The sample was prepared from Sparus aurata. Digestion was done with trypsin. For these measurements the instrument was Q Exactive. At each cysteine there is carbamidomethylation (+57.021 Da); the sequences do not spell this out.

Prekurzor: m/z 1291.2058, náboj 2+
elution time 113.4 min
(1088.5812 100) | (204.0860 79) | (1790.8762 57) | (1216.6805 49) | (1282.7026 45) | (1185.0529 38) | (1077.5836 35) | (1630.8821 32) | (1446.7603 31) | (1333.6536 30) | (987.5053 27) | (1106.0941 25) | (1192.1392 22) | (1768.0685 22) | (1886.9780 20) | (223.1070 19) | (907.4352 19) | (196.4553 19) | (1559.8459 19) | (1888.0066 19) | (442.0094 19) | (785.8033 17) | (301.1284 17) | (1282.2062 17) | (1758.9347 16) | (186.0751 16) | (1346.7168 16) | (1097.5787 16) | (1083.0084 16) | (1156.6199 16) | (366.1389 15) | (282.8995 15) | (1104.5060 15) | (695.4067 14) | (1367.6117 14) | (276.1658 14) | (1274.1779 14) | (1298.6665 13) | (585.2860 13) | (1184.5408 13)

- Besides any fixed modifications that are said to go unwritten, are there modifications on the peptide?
  No, none.

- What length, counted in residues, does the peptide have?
  A total of 24 residues.

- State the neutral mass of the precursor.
  In daltons, 2580.397, from (m/z − 1.00728) × 2.

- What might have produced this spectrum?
  VVATGPGLQQALTEKPNNFNIITR (very high)

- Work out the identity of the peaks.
  276.17 y2
1088.58 y9
1216.68 y10
1446.76 y12
1559.85 y13
1630.88 y14
1758.93 y15
1077.58 y19²⁺
1106.09 y20²⁺
1156.62 y21²⁺
1192.14 y22²⁺
695.41 b8
1097.58 y20-NH3²⁺
1282.21 prec-H2O²⁺
1282.70 prec-NH3²⁺

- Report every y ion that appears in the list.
  y2, y9, y10, y12, y13, y14, y15, y19, y20, y21 and y22.

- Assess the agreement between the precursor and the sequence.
  Theoretical m/z 1291.2085; mass error -2.1 ppm.

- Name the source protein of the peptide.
  Filamin B (FLNB, A0A671XTP3), residues 1338 to 1361.

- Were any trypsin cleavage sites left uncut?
  It has none.